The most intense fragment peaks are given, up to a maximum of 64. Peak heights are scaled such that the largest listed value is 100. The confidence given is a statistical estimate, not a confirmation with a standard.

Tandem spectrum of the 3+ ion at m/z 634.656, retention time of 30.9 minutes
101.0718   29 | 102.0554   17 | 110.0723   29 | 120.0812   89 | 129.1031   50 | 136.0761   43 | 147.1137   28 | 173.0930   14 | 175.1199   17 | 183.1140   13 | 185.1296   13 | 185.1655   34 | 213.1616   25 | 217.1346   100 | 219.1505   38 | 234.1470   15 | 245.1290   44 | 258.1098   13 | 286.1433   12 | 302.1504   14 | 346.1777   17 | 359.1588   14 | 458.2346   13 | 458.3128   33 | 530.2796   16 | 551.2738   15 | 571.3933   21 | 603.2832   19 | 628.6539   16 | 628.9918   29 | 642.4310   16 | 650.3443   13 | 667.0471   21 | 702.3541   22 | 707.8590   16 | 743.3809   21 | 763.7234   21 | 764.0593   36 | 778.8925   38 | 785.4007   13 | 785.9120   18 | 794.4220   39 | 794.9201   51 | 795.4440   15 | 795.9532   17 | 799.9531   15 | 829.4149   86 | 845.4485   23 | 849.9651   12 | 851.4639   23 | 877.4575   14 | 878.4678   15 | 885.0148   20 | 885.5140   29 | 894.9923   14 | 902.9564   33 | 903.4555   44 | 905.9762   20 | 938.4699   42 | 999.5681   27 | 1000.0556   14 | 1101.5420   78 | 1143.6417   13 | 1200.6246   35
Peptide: PFTAADVVYSFNREASK (secure, 99%)
Theoretical neutral mass: 1900.9319 Da
Explained intensity: 55%
Cleavages seen: 11 of 16
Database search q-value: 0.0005
Taxon: Acididesulfobacillus acetoxydans
Residues the ladder does not order: S10-A15
Labelled peaks: 102.06 [immonium E] | 120.08 [immonium F] | 129.10 [y1-H2O+] | 136.08 [immonium Y] | 147.11 [y1+] | 173.09 [int(TA)] | 217.13 [a2+] | 234.15 [y2+] | 245.13 [b2+] | 258.11 [int(AAD)] | 286.14 [int(ADV)] | 346.18 [b3+] | 359.16 [int(TAAD)] | 551.27 [y9++] | 603.28 [b6+] | 628.65 [p-H2O+++] | 628.99 [p-NH3+++] | 650.34 [y11++] | 702.35 [b7+] | 707.86 [y12++] | 743.38 [y13++] | 778.89 [y14++] | 829.41 [y15++] | 902.96 [y16++] | 903.46 [y16++ isotope] | 938.47 [y8+] | 1101.54 [y9+] | 1200.62 [y10+]

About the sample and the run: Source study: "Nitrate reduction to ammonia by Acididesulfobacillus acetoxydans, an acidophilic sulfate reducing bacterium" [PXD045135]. Sample: Acididesulfobacillus acetoxydans. The sample: strain: DSM 29876; material: cells; medium: anoxic basal medium with glycerol and yeast extract; time: mid-exponential phase; treatment: nitrate as electron acceptor (20 mM nitrate). Protein digestion was performed with trypsin. Acquisition: HCD on Orbitrap Exploris 480.